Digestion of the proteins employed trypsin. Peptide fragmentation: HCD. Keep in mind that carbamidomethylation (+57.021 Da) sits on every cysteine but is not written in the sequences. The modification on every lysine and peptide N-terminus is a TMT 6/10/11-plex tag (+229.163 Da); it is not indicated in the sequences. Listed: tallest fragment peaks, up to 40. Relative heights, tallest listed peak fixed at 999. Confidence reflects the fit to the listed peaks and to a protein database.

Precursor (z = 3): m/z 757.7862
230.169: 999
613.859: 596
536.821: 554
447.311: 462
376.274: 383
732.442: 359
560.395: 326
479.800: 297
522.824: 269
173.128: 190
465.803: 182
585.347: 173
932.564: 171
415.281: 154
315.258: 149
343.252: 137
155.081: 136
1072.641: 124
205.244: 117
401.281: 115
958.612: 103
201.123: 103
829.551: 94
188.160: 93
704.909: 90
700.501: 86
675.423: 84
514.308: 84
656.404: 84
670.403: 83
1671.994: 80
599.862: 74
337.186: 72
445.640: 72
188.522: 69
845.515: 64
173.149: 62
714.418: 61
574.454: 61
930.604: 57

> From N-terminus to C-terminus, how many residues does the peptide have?
It has 15 residues.

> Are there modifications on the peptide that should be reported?
None to report.

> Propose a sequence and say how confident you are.
IKEENPGISIGDIAK
Probability: 99%

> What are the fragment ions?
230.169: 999 intact tag
613.859: 596 b7++
536.821: 554 b5++
447.311: 462 y2+
376.274: 383 y1+
732.442: 359 y5+
560.395: 326 y3+
479.800: 297 b4++
522.824: 269 none
173.128: 190 internal IS-CO
465.803: 182 none
585.347: 173 b6++
932.564: 171 y7+
415.281: 154 b3++
315.258: 149 a1+
343.252: 137 b1+
155.081: 136 internal PG
1072.641: 124 b5+
205.244: 117 none
401.281: 115 none
958.612: 103 none
201.123: 103 internal IS
829.551: 94 b3+
188.160: 93 none
704.909: 90 b9-H2O++
700.501: 86 none
675.423: 84 y4+
514.308: 84 none
656.404: 84 none
670.403: 83 b8++
1671.994: 80 none
599.862: 74 none
337.186: 72 none
445.640: 72 none
188.522: 69 none
845.515: 64 none
173.149: 62 none
714.418: 61 none
574.454: 61 none
930.604: 57 none

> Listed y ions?
y1, y2, y3, y4, y5 and y7.

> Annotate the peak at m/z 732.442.
m/z 732.442 is labelled y5+, which refers to the last 5 residues (GDIAK), charge 1+.

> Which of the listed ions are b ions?
b1, b3, b4, b5, b6, b7 and b8.